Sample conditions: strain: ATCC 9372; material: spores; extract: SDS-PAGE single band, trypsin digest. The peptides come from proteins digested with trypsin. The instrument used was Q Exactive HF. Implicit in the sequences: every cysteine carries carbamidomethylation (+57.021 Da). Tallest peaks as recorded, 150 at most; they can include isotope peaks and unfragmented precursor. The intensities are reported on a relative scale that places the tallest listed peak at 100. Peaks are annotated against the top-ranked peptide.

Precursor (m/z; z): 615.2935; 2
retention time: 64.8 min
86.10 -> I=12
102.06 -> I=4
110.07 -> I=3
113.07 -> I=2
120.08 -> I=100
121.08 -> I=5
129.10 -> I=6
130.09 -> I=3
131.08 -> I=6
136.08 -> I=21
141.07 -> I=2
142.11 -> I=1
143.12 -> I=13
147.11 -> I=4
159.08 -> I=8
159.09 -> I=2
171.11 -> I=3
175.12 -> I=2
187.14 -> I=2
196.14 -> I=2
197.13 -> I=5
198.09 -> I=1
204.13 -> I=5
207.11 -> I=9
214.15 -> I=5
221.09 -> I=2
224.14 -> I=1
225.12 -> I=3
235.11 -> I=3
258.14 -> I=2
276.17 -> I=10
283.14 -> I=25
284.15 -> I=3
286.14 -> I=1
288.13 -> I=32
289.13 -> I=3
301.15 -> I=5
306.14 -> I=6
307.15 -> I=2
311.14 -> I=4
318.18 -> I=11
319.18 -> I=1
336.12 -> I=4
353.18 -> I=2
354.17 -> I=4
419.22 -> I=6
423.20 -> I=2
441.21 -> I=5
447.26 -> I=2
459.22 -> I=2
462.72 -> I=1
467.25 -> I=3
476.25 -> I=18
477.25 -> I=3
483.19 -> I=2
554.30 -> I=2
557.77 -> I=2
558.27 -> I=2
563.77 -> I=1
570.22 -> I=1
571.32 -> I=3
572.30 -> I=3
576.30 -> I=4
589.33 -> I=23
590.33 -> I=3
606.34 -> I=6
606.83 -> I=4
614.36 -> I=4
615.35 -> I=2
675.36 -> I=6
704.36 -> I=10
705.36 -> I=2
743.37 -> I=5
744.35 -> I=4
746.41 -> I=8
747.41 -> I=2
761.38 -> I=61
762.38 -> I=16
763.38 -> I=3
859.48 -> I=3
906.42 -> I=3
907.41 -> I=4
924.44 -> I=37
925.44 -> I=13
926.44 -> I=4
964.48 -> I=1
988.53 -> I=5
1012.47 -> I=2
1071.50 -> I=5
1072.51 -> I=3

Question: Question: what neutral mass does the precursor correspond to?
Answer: Neutral mass: 1228.572 Da; formula: (m/z − 1.00728) × 2.

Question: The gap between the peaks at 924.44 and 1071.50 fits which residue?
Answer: A difference of 147.06 is observed; it matches phenylalanine (F), residue mass 147.07.

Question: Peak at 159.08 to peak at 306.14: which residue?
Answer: Gap: 147.06 | Match: phenylalanine (F) | Residue mass: 147.07

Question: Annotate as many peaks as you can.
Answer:
| m/z | ion |
|---|---|
| 120.08 | Imm-F |
| 761.38 | y8 |
| 924.44 | y9 |
| 288.13 | b3-H2O |
| 283.14 | FY-CO internal |
| 589.33 | y6 |
| 136.08 | Imm-Y |
| 476.25 | y5 |
| 762.38 | y8 13C |
| 143.12 | LG-CO internal |
| 86.10 | Imm-L/I |
| 318.18 | y3 |
| 704.36 | y7 |
| 207.11 | SF-CO internal |
| 159.08 | b2 |
| 129.10 | y1-H2O |
| 419.22 | y4 |
| 306.14 | b3 |
| 131.08 | a2 |
| 1071.50 | y10 |
| 204.13 | y2 |
| 743.37 | y8-H2O |
| 121.08 | Imm-F 13C |
| 301.15 | y3-NH3 |
| 336.12 | YGD internal |
| 311.14 | FY internal |
| 744.35 | y8-NH3 |
| 907.41 | y9-NH3 |
| 147.11 | y1 |
| 590.33 | y6 13C |
| 171.11 | LG internal |
| 289.13 | b3-H2O 13C |
| 1072.51 | y10 13C |
| 571.32 | y6-H2O |
| 235.11 | SF internal |
| 572.30 | y6-NH3 |
| 130.09 | y1-NH3 |
| 763.38 | y8 13C2 |
| 906.42 | y9-H2O |
| 477.25 | y5 13C |
| 284.15 | FY-CO internal 13C |
| 705.36 | y7 13C |
| 459.22 | y5-NH3 |
| 221.09 | YG internal |
| 307.15 | b3 13C |
| 483.19 | FYGD internal |
| 141.07 | b2-H2O |
| 319.18 | y3 13C |
| 462.72 | y9++ |
| 286.14 | GDL internal |

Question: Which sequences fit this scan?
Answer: ASFYGDLGTNGK
P(correct): 0.99

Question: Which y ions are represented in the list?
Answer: y1, y2, y3, y4, y5, y6, y7, y8, y9 and y10.